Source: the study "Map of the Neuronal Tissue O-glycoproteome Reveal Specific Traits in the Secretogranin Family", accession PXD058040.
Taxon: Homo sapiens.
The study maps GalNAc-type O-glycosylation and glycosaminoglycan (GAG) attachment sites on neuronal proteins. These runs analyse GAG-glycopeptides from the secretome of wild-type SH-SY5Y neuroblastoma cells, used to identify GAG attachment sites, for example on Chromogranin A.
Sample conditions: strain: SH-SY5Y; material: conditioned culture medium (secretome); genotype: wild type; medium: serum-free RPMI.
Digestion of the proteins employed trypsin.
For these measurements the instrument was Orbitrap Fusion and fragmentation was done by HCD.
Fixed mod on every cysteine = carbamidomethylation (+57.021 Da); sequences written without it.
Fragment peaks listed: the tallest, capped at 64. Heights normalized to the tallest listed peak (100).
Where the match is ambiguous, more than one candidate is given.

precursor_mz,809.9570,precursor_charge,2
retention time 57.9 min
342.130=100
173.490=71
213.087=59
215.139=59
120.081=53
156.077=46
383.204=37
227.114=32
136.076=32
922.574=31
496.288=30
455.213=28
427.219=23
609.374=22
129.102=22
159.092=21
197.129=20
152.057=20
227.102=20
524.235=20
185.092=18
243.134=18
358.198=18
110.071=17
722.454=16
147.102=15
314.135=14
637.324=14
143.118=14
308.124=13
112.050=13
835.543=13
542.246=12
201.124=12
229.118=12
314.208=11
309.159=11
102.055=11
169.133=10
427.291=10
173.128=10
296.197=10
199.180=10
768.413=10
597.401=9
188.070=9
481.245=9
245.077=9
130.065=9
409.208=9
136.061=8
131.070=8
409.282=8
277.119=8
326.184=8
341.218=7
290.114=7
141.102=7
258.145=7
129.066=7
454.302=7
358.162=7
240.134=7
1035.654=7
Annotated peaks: 102.055 (a(1)), 110.071 (immonium H), 156.077 (y(1)), 215.139 (a(2)), 227.114 (y(2)), 243.134 (b(2)), 296.197 (internal ISI-H2O), 314.208 (internal ISI), 326.184 (y(3)), 341.218 (internal LGVA), 342.130 (internal PDE), 358.162 (internal DEI), 383.204 (y(4)), 427.219 (a(4)), 427.291 (internal ISIL), 455.213 (b(4)), 496.288 (y(5)), 542.246 (internal PDEIS), 609.374 (y(6)), 722.454 (y(7)), 835.543 (y(8)), 922.574 (y(9)), 1035.654 (y(10))
Suggested sequence: EIPDEISILLLGVAH (confidence 0.99)
Modified residues: none | Formula: C74H123N17O23 | Theoretical neutral mass: 1617.8978 Da | Precursor mass error: +1.0 ppm | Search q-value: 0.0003 | From protein: Pigment epithelium-derived factor (SERPINF1, P36955) | Residues: 198-212 | Taxon: Homo sapiens